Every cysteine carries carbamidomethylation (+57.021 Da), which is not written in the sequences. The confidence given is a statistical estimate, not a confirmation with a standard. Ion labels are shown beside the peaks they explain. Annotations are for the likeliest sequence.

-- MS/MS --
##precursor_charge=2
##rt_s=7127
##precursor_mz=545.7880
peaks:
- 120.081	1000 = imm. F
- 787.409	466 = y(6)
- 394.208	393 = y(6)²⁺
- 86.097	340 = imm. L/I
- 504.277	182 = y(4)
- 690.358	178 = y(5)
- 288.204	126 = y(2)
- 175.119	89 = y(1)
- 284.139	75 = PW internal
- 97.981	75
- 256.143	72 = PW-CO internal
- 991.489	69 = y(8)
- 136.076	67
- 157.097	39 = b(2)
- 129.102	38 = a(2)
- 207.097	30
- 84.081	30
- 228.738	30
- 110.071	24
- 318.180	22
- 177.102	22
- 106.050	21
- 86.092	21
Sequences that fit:
#1 VGFPWSEIR - firm
Modified residues: none | Formula: C52H75N13O13 | Monoisotopic mass: 1089.5607 Da | Precursor mass error: +0.7 ppm | Bond coverage: 7 of 8 | Organism: Caenorhabditis elegans | Neutral mass: 1089.561 Da

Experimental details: The sample under study is from Caenorhabditis elegans. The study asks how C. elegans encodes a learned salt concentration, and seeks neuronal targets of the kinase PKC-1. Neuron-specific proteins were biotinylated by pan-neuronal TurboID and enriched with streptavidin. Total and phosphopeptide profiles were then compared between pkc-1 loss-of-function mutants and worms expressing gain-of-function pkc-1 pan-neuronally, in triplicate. Proteolysis was carried out with trypsin. Mass spectrometer: Q Exactive HF. Fragmentation method: HCD.